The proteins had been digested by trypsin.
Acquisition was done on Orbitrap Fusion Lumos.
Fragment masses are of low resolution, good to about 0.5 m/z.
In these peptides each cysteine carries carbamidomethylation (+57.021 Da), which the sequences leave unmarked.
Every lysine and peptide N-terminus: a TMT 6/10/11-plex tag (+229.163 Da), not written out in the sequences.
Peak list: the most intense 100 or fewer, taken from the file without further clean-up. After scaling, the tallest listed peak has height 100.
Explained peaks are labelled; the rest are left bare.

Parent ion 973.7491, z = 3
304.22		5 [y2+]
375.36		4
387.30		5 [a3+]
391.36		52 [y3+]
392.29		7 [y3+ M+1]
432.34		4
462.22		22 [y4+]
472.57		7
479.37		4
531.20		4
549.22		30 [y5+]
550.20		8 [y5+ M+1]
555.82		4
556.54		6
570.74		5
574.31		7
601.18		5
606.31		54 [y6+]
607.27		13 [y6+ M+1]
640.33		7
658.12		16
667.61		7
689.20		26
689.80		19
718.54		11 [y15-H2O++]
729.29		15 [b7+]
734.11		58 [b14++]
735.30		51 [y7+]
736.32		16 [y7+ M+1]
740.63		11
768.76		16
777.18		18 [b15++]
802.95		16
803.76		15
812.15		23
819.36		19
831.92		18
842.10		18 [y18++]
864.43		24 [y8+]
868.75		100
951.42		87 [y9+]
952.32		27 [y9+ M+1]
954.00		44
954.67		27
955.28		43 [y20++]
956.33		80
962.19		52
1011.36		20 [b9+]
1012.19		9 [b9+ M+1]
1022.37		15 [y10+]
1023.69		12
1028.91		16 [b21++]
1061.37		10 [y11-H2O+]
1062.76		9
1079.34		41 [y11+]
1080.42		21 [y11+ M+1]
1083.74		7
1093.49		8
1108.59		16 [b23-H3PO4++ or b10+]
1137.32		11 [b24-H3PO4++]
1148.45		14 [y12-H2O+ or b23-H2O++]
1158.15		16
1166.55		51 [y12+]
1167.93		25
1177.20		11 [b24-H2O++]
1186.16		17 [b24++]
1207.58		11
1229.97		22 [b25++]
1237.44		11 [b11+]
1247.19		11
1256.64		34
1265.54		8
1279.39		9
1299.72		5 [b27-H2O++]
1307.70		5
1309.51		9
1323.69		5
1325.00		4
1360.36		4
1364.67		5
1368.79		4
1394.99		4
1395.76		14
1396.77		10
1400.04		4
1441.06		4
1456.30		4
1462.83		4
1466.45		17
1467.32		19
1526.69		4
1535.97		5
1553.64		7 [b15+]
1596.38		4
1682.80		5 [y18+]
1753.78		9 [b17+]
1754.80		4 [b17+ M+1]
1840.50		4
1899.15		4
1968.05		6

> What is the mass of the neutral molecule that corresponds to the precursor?
The neutral mass is 2918.225 Da, from (m/z − 1.00728) × 3.

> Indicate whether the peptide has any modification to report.
Yes. Modification list: phosphorylation on S8.

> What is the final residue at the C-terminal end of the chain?
That is arginine (R).

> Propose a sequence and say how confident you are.
GGAGGEAS(+79.97)DPESAASSLSGASEEGSASER
Match probability: 99%
Close rivals: none close